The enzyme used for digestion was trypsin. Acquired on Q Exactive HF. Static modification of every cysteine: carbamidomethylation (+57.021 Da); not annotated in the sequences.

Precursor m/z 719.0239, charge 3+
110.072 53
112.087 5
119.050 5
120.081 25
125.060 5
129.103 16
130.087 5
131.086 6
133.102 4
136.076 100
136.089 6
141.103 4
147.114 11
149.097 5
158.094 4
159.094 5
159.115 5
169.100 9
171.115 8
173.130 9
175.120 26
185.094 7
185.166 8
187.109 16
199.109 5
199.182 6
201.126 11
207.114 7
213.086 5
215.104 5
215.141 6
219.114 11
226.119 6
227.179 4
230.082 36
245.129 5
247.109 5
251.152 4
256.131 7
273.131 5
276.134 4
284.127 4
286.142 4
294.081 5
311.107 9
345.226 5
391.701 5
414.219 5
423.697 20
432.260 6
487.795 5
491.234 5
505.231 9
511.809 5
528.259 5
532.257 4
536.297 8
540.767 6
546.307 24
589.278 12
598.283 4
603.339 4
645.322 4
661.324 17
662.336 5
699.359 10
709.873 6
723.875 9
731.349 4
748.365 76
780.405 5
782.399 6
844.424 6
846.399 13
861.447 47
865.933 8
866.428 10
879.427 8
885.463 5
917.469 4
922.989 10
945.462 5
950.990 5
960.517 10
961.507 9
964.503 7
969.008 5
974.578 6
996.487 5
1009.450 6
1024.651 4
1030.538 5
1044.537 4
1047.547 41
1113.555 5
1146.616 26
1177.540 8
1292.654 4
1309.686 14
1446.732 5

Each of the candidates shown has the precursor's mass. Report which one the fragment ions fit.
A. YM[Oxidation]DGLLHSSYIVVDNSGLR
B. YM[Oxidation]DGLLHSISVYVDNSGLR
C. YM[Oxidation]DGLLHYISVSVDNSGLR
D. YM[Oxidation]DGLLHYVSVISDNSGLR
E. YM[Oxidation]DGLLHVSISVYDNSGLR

(D)
b and y ions with a match: 13 for A, 13 for B, 16 for C, 21 for D and 14 for E.

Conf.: 99%
Peak labels: 110.072 (immonium H) | 112.087 (immonium R-NH3) | 136.076 (immonium Y) | 158.094 (y1-NH3+) | 159.115 (internal VS-CO) | 171.115 (internal GL) | 173.130 (internal IS-CO) | 175.120 (y1+) | 187.109 (internal VS) | 199.182 (internal LL-CO) | 201.126 (internal IS) | 227.179 (internal LL) | 247.109 (b2-CH4SO+) | 251.152 (internal LH) | 286.142 (internal DGL) | 311.107 (b2+) | 345.226 (y3+) | 423.697 (b7++) | 432.260 (y4+) | 505.231 (b8++) | 546.307 (y5+) | 589.278 (b10-H2O++) | 598.283 (b10++) | 661.324 (y6+) | 723.875 (y13++) | 731.349 (y7-NH3+) | 748.365 (y7+) | 780.405 (y14++) | 844.424 (y8-NH3+) | 846.399 (b7+) | 861.447 (y8+) | 922.989 (y17++) | 960.517 (y9+) | 964.503 (y18-CH4SO++) | 996.487 (y18++) | 1009.450 (b8+) | 1030.538 (y10-NH3+) | 1047.547 (y10+) | 1146.616 (y11+) | 1177.540 (b10-H2O+) | 1292.654 (y12-NH3+) | 1309.686 (y12+) | 1446.732 (y13+)